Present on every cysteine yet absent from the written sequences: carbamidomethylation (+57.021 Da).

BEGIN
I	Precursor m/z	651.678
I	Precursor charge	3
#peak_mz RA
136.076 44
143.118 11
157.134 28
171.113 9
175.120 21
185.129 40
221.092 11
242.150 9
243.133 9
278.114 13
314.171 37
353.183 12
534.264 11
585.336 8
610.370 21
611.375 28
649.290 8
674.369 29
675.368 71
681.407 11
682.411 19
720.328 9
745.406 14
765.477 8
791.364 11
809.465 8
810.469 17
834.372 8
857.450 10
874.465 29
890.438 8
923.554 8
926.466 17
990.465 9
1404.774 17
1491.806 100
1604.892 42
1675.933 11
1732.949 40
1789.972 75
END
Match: YGGALSGVRPDDLAAHVVR
ID confidence: 0.90
Elemental formula: C85H137N27O26
Calculated mass: 1952.0228 Da
Bonds covered: 8 of 18
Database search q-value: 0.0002
Peak annotations:
mz,ion
1491.81,y14
1789.97,y18
136.08,immonium Y
1604.89,y15
185.13,int. AL
1732.95,y17
157.13,int. AL-CO
175.12,y1
1404.77,y13
278.11,b3
1675.93,y16
221.09,b2
242.15,int. GAL
765.48,y7

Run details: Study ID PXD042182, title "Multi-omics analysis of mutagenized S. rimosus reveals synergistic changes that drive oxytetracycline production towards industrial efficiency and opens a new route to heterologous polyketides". Species: Streptomyces rimosus subsp. rimosus. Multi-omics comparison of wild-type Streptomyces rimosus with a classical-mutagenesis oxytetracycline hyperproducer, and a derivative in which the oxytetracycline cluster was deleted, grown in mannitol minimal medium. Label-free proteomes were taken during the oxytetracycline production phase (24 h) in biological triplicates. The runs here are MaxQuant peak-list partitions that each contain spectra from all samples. Conditions of this sample: material: cells. Digestion protease: trypsin. Measurements were performed with Q Exactive HF as the instrument. Charge deconvolution was applied to those fragments whose charge was readable.